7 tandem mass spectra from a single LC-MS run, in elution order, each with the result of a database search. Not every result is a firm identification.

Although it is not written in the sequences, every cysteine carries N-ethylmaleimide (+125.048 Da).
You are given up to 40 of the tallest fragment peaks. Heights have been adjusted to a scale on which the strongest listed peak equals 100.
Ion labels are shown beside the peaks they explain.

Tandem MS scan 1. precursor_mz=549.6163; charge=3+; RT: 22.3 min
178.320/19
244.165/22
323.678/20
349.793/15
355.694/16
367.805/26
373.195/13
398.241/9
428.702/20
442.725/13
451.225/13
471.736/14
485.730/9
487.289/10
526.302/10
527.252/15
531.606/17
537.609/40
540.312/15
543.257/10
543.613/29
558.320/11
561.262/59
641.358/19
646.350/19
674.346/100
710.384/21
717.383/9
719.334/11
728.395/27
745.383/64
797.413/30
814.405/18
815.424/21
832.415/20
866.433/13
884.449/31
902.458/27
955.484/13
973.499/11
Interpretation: unassigned

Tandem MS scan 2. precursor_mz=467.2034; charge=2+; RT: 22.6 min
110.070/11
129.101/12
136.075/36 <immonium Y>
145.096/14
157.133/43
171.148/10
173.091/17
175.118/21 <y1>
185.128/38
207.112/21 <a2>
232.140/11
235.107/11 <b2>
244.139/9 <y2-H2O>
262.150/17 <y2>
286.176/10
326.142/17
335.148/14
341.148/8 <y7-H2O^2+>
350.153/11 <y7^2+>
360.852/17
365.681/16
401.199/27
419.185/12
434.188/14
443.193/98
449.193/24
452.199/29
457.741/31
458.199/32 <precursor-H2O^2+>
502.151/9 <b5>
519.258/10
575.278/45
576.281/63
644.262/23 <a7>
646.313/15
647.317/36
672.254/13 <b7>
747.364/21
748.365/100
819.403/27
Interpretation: YAGADGLSR and an aluminium ion in place of three protons (+23.958 Da), position not fixed by the fragments, 40%

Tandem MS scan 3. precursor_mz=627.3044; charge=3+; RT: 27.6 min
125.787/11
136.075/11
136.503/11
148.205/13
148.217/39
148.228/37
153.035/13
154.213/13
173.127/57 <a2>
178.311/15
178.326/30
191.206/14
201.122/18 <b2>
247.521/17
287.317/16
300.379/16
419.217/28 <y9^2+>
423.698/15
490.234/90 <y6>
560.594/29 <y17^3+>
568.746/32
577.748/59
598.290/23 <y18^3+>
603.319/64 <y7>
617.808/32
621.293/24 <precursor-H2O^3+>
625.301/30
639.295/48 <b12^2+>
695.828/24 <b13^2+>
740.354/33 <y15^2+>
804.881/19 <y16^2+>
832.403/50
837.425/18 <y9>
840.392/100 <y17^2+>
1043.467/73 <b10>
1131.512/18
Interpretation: SLAEGDRDQAPHLGGGSGR, 90%
Theoretical neutral mass: 1878.8933 Da; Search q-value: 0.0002; Taxon: Rhodotorula toruloides

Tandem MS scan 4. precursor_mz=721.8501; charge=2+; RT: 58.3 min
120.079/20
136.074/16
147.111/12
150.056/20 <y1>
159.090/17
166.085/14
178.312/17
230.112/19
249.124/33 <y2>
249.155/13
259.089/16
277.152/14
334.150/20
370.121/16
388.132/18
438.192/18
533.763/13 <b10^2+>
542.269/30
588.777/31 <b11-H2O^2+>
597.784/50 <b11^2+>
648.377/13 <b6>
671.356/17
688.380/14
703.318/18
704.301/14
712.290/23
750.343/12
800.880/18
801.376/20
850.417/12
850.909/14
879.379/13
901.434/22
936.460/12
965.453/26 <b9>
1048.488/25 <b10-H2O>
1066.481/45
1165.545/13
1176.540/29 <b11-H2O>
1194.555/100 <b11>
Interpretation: LGNLLHSDDTQVM, 80%

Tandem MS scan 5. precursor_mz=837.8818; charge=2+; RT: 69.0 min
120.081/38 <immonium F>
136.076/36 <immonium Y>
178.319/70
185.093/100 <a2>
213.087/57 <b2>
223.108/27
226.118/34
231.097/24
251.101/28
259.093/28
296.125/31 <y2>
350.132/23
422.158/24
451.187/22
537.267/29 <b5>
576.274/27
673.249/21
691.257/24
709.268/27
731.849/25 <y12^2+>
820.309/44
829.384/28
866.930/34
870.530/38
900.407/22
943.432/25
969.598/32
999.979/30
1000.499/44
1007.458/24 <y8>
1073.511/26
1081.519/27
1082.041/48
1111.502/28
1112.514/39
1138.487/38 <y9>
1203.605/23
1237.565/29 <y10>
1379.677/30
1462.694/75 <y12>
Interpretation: DPPQVMEFNHAINY, 80%

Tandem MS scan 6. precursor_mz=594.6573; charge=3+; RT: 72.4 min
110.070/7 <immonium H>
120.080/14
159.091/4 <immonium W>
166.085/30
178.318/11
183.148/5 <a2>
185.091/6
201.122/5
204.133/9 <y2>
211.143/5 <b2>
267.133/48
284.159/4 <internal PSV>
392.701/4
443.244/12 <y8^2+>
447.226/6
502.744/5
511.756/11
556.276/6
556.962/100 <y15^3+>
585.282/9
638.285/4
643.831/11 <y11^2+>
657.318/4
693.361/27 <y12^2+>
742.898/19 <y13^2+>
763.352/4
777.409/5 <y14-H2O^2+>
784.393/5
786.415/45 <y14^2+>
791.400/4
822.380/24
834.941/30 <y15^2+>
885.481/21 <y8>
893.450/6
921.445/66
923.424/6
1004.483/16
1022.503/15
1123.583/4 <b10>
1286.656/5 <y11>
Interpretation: IPSVVYTHPEVAWVGK, 99%
Theoretical neutral mass: 1780.9512 Da; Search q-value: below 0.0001

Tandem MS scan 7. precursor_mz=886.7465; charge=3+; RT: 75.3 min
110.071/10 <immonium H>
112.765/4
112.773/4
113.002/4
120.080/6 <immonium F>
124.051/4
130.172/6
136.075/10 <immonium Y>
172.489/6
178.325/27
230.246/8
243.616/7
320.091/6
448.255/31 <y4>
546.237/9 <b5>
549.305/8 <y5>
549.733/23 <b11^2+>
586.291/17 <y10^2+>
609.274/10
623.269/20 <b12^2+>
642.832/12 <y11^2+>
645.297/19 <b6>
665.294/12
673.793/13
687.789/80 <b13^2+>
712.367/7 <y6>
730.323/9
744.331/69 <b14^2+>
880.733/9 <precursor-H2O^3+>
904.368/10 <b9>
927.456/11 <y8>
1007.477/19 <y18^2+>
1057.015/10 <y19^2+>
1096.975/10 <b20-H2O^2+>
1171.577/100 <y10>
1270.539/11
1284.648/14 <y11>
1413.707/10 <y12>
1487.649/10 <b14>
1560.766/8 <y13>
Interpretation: SAYSHVGSN[+0.9840]GHFELPFTNYTPGFK, 85%
Theoretical neutral mass: 2657.2187 Da; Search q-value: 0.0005

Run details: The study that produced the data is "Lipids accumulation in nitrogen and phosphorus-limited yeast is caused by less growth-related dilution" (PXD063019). The study covers Yarrowia lipolytica and Rhodotorula toruloides. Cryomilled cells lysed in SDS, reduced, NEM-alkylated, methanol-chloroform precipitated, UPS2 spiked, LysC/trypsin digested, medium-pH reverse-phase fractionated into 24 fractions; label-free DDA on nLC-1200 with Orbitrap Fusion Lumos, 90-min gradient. Conditions of this sample: strain: IFO0880; material: cells; method: label-free data-dependent acquisition, Orbitrap Fusion Lumos. Peptides were produced with trypsin as the protease. Ion dissociation was performed by HCD.